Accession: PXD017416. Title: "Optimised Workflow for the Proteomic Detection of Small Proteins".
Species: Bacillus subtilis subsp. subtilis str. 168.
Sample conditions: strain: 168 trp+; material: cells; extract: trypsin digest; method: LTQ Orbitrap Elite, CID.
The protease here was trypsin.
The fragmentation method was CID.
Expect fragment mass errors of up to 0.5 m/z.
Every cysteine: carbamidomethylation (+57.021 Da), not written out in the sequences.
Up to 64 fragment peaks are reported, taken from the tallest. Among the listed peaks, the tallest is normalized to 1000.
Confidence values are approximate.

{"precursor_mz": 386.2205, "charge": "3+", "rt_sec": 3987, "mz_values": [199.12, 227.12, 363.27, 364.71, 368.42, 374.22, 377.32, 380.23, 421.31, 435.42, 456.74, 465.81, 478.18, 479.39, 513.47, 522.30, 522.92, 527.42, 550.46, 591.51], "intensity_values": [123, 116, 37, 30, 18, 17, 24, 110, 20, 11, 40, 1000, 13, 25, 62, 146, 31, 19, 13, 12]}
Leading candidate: LLSDHGIFVR
Confidence: confident, 99%
Alternative assignments: n/a
Formula: C53H85N15O14
Monoisotopic mass: 1155.6400 Da
Mass error: -0.3 ppm
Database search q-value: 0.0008
Source protein: Antilisterial bacteriocin subtilosin biosynthesis protein AlbA (albA, P71011)
Measured neutral mass: 1155.640 Da
Order taken from the database: S3-D4, H5-I7, F8-R10
Peaks accounted for: 465.81 (y8 2+), 522.30 (y9 2+), 199.12 (a2), 227.12 (b2), 380.23 (precursor-H2O 3+), 513.47 (y9-H2O 2+), 456.74 (y8-H2O 2+), 364.71 (y6 2+), 421.31 (y3)